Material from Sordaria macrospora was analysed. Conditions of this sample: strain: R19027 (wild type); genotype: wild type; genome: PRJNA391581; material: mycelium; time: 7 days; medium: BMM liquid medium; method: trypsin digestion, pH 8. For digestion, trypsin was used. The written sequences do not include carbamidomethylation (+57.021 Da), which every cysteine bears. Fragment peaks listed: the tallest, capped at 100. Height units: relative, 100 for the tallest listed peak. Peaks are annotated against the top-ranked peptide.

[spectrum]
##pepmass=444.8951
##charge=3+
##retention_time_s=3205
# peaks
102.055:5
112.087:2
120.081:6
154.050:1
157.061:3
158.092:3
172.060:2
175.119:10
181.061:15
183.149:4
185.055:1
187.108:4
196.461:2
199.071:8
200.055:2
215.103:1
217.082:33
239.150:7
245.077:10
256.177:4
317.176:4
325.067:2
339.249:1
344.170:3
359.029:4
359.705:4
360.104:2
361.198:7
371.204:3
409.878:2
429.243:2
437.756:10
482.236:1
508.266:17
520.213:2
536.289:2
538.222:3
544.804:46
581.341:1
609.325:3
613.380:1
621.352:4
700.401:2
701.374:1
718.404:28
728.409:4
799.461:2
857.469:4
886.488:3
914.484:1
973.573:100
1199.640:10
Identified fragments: y1 +R = 175.119; y2 +W = 361.198; y3 +F = 508.266; y4 +I = 621.352; y5 +P = 718.404; y5++ = 359.705; y6++ +R = 437.756; y7 +V = 973.573; y8++ +D = 544.804; y9++ +E = 609.325; b2 +DE = 245.077; b3 +D = 360.104; y1-NH3 = 158.092; y2-NH3 = 344.170; y5-NH3 = 701.374; y6-NH3++ = 429.243; y8-NH3++ = 536.289; y9-H2O = 1199.640; a2 = 217.082; int(DV-CO) = 187.108; int(DV) = 215.103; int(VR) = 256.177; int(DVR) = 371.204; imm. E = 102.055; imm. R-NH3 = 112.087; imm. F = 120.081
Top candidate: DEDVRPIFWR (near certain, 99%)
Elemental formula: C61H89N17O17; Cleavages seen: 9 of 9; Source protein: MTHFR SAM-binding regulatory domain-containing protein (SMACR_00862, A0A8S9A7I5); Measured neutral mass: 1331.663 Da; Residues whose order the peaks leave open: none